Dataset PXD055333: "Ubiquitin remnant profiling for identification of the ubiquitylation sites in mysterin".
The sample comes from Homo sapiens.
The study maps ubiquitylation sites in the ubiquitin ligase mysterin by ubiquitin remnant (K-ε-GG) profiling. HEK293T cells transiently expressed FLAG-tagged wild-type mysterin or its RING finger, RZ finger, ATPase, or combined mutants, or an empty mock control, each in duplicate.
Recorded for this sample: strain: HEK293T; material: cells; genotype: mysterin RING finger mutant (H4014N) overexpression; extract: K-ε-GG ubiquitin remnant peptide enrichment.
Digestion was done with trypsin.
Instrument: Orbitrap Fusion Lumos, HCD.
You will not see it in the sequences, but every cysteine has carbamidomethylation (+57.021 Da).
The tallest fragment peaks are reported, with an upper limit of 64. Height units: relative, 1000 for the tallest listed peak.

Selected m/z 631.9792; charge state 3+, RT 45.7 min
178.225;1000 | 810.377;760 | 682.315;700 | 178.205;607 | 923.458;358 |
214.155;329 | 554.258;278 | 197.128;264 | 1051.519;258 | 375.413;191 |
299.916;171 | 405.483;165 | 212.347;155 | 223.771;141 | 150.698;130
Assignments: y_4 at 554.258, y_5 at 682.315, y_6 at 810.377, y_7 at 923.458, y_8 at 1051.519, a_2 at 214.155
Call: QIAK[+114.0429]CQQLQQEYSR
Confidence: probable, 90%
Mods: a diglycine remnant of ubiquitin on K4 | Molecular formula: C78H128N26O27S | Calculated monoisotopic mass: 1892.9163 Da | Backbone bonds with an ion: 5 of 13 | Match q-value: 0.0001 | Protein's organism: Homo sapiens | Precursor neutral mass: 1892.916 Da | Stretches of unproven order: Q1-Q6, E11-R14